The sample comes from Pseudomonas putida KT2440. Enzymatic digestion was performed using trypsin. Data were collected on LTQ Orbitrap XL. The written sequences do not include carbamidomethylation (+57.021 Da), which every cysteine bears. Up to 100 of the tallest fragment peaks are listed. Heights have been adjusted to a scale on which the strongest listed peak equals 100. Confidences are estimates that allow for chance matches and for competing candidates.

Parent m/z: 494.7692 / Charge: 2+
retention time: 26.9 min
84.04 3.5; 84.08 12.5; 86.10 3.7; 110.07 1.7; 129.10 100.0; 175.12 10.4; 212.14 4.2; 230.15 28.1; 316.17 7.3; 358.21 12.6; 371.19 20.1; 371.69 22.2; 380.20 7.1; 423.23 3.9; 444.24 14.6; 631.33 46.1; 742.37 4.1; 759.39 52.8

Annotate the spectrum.
y1 175.12
y3 423.23
y5 631.33
y5++ 316.17
y6 759.39
y6++ 380.20
y7++ 444.24
b2 230.15
b3 358.21
y6-H2O++ 371.19
y6-NH3++ 371.69
b2-H2O 212.14
immonium Q-NH3 84.04
immonium K-NH3 84.08
immonium H 110.07

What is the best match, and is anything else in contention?
TKQHAFTR (confidence 99%)

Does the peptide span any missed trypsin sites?
n = 1; after K2.

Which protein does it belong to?
3-hydroxydecanoyl-[acyl-carrier-protein] dehydratase (fabA, Q88FC4), residues 2 to 9.

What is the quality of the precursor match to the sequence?
By calculation the m/z is 494.7698, which means an error of -1.2 ppm.

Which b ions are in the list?
b2 and b3.